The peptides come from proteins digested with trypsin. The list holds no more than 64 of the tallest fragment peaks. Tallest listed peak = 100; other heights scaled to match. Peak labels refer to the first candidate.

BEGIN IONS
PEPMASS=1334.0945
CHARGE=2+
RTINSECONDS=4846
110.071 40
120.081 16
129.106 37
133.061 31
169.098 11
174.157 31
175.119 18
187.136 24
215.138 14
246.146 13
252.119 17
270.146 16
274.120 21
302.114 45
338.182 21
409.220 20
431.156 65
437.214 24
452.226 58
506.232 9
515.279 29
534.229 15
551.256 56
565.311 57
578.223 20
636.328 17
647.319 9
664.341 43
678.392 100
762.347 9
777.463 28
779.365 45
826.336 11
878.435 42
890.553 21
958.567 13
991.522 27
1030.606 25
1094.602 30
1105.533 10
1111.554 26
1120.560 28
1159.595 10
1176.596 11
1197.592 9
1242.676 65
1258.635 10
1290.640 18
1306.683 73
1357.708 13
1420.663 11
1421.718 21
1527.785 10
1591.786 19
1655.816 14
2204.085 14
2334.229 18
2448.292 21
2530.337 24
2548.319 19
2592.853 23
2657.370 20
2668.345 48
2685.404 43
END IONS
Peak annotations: 175.12 (y1) | 338.18 (y2) | 452.23 (y3) | 565.31 (y4) | 678.39 (y5) | 777.46 (y6) | 1094.60 (y9) | 1306.68 (y11) | 1421.72 (y12) | 302.11 (b2) | 431.16 (b3) | 578.22 (b4) | 1030.61 (y9-CH4SO) | 1357.71 (y12-CH4SO) | 274.12 (a2) | 120.08 (imm F)
Best candidate: DWEFYTGESMDPDAM(+15.99)VVLLNYR
Confidence in the match: very strong, 99%
Modifications: oxidation on M15; Calculated monoisotopic mass: 2666.1669 Da; Precursor error: +2.8 ppm; Bonds covered: 12 of 21; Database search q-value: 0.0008